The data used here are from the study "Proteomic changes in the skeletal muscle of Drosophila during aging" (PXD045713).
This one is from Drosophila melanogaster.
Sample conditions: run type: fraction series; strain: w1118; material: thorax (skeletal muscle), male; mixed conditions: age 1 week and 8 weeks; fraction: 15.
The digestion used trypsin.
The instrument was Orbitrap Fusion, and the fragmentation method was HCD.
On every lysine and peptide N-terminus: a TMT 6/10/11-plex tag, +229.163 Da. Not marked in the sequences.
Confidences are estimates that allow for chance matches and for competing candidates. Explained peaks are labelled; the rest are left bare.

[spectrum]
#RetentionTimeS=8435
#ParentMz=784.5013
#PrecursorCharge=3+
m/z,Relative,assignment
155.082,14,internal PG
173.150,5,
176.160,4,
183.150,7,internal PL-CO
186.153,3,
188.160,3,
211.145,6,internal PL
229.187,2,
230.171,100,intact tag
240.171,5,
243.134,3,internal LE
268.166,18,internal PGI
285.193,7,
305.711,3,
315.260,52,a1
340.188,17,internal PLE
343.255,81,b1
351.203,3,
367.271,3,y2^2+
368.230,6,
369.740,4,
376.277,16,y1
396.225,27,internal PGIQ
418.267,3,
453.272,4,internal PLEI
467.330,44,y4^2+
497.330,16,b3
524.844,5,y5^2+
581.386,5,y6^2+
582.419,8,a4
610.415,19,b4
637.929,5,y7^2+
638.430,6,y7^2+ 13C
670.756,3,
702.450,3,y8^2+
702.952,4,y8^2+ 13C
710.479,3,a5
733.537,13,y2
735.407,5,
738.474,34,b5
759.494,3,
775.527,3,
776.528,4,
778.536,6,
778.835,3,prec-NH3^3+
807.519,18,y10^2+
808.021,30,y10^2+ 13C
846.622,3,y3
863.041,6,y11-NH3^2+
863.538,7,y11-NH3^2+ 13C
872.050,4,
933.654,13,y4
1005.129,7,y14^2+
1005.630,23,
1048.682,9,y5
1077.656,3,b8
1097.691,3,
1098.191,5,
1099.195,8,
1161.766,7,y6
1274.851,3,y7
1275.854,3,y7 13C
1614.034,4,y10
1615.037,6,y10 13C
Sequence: LPGIQPLEILDSIKK [99%]
PTMs: only the fixed ones; Theoretical neutral mass: 2350.4808 Da; Precursor error: +0.5 ppm; Intensity explained: 85%; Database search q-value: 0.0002; Species: Drosophila melanogaster; Measured neutral mass: 2350.482 Da; Order taken from the database: P2-G3, P6-L7